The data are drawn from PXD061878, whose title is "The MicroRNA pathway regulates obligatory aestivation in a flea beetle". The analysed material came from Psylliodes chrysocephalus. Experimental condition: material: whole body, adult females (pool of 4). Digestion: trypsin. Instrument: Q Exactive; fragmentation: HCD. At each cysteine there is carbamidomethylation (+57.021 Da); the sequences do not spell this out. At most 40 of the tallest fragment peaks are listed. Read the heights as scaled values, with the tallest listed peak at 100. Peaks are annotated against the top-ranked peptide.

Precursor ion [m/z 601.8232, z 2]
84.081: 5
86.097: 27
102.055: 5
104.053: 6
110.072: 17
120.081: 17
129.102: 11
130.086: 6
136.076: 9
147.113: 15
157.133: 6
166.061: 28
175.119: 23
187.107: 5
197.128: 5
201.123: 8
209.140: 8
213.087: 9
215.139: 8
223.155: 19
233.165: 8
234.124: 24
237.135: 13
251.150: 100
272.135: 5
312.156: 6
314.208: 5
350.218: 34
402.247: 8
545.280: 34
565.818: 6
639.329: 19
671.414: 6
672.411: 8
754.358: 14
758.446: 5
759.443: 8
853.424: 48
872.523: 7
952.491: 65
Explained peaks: 86.097 -> Imm-L/I, 104.053 -> Imm-M, 110.072 -> Imm-H, 120.081 -> Imm-F, 175.119 -> y1, 209.140 -> int HV-CO, 223.155 -> a2, 237.135 -> int HV, 251.150 -> b2, 350.218 -> b3, 545.280 -> y9^2+, 639.329 -> y5, 754.358 -> y6, 853.424 -> y7, 952.491 -> y8
Top candidate: LHVVDSFVMR 99%
Modified residues: none | Formula: C54H87N15O14S | Intensity explained: 67% | Order not shown by the fragments: S6-M9